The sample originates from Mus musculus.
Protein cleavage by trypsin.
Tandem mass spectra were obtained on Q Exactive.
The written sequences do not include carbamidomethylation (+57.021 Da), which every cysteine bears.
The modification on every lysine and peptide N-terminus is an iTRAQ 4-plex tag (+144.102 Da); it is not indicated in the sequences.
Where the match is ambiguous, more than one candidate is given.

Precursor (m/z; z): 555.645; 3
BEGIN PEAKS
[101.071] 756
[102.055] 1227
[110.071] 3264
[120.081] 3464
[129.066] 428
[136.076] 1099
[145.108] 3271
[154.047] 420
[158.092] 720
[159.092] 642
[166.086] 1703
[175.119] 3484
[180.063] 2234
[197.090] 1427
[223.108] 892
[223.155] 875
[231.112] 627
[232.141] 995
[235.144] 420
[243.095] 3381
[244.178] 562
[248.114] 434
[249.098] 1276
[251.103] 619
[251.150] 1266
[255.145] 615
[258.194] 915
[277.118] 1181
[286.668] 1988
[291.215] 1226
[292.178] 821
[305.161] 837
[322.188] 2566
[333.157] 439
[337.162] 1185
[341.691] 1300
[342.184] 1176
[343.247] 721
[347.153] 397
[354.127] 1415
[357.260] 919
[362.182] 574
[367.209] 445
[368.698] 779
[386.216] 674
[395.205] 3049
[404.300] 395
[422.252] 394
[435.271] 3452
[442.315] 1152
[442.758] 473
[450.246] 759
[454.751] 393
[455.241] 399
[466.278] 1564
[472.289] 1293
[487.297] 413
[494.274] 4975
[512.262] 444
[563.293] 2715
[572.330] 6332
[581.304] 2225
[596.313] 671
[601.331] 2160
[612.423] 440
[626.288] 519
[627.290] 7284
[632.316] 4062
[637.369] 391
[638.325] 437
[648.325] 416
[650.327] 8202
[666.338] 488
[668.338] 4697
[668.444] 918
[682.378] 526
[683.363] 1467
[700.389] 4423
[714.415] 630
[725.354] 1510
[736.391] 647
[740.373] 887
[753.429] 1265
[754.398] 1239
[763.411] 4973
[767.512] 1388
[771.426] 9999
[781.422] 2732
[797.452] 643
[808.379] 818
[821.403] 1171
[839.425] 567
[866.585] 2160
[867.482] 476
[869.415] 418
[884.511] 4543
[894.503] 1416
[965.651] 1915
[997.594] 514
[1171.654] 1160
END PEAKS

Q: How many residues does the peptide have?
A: 13 residues in total.

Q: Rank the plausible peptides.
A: SYVSSLLAQHLFR
Posterior probability: 99%

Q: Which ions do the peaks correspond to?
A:
immonium Q	101.07
immonium H	110.07
immonium F	120.08
immonium Y	136.08
intact tag	145.11
y1-NH3	158.09
y1	175.12
HL-CO internal	223.16
b1	232.14
HL internal	251.15
y4(2+)	286.67
y2-NH3	305.16
y2	322.19
AQH internal	337.16
y5-NH3(2+)	342.18
a2	367.21
y6(2+)	386.22
b2	395.21
y3	435.27
y7(2+)	442.76
LAQH internal	450.25
a3	466.28
b3	494.27
b4-H2O	563.29
y4	572.33
b4	581.30
b5-H2O	650.33
b5	668.34
y5-NH3	683.36
y5	700.39
a6	753.43
y6-NH3	754.40
b6-H2O	763.41
y6	771.43
b6	781.42
y7-NH3	867.48
y7	884.51
b7	894.50
y8	997.59
y10	1171.65

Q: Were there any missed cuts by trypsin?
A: Missed sites: 0.

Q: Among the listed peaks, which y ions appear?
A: y1, y2, y3, y4, y5, y6, y7, y8 and y10.

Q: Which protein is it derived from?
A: Torsin-2A (Tor2a, Q8R1J9), residues 100 to 112.

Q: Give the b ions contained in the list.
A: b1, b2, b3, b4, b5, b6 and b7.